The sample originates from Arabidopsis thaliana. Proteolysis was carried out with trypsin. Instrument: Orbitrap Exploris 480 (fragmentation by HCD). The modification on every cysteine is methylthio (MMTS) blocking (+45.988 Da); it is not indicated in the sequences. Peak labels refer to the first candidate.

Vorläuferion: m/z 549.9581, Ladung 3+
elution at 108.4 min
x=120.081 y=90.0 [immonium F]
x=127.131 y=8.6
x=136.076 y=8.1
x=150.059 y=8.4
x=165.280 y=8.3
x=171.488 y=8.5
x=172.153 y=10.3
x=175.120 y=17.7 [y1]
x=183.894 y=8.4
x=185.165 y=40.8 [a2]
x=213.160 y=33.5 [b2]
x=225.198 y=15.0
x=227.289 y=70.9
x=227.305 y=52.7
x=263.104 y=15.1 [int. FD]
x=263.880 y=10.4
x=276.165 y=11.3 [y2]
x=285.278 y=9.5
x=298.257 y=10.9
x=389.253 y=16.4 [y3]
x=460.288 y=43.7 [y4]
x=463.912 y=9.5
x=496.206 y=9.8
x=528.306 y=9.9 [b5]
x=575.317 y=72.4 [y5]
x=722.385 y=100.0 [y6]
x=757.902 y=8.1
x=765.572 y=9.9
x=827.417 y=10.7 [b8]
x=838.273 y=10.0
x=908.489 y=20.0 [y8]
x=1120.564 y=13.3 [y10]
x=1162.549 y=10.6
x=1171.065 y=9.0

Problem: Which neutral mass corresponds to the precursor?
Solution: 1646.852 Da, found by subtracting 1.00728 from the m/z and multiplying the difference by 3.

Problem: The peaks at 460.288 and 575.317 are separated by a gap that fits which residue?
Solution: The distance between the peaks is 115.029, which fits the residue mass of aspartate (D), 115.027.

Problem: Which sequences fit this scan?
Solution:
1) IVVTDPDSVFDALTR, almost certain, 99%

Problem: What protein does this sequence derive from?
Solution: Eukaryotic translation initiation factor 2 subunit alpha (EIF2A, Q9FE78), residues 151 to 165; it is shared, with other genes numbering 1.